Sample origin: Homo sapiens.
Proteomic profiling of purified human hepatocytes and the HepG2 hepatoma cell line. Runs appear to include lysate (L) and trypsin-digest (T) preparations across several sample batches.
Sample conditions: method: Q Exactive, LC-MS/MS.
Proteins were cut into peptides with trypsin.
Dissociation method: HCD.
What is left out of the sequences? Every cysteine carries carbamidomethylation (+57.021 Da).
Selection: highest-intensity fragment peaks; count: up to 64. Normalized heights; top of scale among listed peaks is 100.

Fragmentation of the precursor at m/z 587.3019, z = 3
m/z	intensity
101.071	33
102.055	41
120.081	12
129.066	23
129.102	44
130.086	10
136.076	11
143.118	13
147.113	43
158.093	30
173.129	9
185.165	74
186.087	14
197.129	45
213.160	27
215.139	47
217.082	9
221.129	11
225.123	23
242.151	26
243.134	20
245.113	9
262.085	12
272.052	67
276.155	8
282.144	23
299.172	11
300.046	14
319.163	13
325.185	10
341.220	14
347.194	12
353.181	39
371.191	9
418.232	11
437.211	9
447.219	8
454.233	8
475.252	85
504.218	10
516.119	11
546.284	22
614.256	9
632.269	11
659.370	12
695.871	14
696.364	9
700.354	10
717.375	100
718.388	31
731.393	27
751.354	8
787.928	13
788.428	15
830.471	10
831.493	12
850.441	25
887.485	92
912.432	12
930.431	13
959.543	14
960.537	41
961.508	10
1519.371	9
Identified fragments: y1 (147.113), y2 (276.155), y3 (347.194), y4 (418.232), y5 (475.252), y7 (717.375), y8 (830.471), y9 (887.485), b2 (243.134), b3 (371.191), b5 (632.269), b8 (930.431), y1-H2O (129.102), y1-NH3 (130.086), y7-NH3 (700.354), b2-H2O (225.123), b3-H2O (353.181), b4-H2O (454.233), b5-H2O (614.256), b8-H2O (912.432), a1 (102.055), a2 (215.139), int GA (129.066), int QG-CO (158.093), int QG (186.087), int LQ (242.151), int TC (262.085), int LQG (299.172), imm(Q) (101.071)
Call: ELQTCLQGLELGAAEK
Match confidence: confident, 99%
Also possible: none close
Modified residues: only the fixed ones
Chemical formula: C74H126N20O27S
Mass error: +0.9 ppm
Explained intensity: 55%
Cleavages seen: 11 of 15
Taxon: Homo sapiens
Neutral mass: 1758.884 Da
Order not fixed by the main ion series: E1-L2, T4-C5, L6-Q7, E10-L11